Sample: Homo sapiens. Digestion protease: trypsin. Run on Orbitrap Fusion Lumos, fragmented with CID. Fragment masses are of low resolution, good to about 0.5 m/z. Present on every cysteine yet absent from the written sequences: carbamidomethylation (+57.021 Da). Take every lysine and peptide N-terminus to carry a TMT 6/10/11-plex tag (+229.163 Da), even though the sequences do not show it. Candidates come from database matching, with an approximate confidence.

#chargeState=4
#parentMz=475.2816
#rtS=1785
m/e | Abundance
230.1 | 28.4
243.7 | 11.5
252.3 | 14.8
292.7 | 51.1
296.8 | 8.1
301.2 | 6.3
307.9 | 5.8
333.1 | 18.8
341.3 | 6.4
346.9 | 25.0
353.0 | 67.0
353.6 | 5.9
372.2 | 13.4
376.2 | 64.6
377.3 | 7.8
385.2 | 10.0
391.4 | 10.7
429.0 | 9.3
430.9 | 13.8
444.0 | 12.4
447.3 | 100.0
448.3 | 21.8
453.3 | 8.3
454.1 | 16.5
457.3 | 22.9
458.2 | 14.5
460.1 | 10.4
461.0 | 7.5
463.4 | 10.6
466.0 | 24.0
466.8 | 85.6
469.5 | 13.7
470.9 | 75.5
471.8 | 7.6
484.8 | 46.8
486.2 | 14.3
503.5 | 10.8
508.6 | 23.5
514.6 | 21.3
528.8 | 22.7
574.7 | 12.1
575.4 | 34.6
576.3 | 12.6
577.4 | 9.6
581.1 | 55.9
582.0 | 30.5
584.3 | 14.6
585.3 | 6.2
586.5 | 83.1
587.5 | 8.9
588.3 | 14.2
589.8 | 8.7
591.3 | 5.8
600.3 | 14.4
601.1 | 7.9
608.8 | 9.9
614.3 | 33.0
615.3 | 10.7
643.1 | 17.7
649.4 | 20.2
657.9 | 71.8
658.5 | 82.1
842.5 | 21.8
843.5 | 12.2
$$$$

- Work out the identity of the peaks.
  y3(2+) at 292.7, b1 at 301.2, y5(3+) at 353.0, b2 at 372.2, y1 at 376.2, y1 iso1 at 377.3, y2 at 447.3, y2 iso1 at 448.3, prec-H2O(4+) at 470.9, b9(3+) at 484.8, b3 at 486.2, y5(2+) at 528.8, y3 at 584.3, y3 iso1 at 585.3, y6(2+) at 586.5, b7-H2O(2+) at 591.3, b7(2+) at 600.3, b4 at 614.3, b4 iso1 at 615.3, y7(2+) at 643.1, b8(2+) at 657.9, b6 at 842.5, b6 iso1 at 843.5

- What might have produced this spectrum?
  AANQLDKDHAK
Conf.: 99%
Alternatives: none found

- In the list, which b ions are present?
  b1, b2, b3, b4, b6, b7, b8 and b9.